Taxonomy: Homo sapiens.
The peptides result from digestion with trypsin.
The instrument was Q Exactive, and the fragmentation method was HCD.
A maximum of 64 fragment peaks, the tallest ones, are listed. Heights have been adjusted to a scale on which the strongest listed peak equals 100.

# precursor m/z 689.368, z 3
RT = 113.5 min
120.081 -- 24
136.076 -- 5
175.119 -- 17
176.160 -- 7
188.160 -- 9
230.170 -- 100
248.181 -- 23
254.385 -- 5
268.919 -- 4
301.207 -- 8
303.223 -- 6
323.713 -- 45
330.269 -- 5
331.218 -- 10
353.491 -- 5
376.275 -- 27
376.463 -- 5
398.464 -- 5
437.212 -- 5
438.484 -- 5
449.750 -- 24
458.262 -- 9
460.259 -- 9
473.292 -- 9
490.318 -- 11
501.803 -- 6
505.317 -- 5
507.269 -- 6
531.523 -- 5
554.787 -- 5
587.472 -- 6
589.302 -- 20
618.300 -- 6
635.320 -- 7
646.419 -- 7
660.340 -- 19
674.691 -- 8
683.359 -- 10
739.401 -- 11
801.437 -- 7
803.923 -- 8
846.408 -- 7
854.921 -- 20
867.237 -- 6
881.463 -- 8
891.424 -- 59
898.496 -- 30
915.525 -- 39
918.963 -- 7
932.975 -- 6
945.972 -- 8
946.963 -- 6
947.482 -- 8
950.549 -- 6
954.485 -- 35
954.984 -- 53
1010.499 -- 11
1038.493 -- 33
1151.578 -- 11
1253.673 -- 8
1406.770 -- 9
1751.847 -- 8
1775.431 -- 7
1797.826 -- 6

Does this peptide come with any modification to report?
Yes, record a TMT 6/10/11-plex tag on the N-terminus and a TMT 6/10/11-plex tag on K15.

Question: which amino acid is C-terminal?
K = lysine.

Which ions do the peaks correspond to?
ion	m/z
intact tag	230.170
b7	891.424
y3 2+	323.713
y6	915.525
b8	1038.493
y6-NH3	898.496
y1	376.275
immonium F	120.081
y6-NH3 2+	449.750
b3	589.302
b4	660.340
y2	490.318
b9	1151.578
a8	1010.499
y12 2+	739.401
precursor-H2O 3+	683.359
b1	331.218
y6 2+	458.262
y2-NH3	473.292
y11	1406.770
b2	460.259
y13 2+	803.923
y3	646.419
y5-NH3	801.437
a1	303.223

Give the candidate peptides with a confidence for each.
[TMT6plex]-TEEASSGFLPGDRNK[TMT6plex]
Probability correct: 99%
Lower-ranked matches: none

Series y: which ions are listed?
y1, y2, y3, y6, y11, y12 and y13.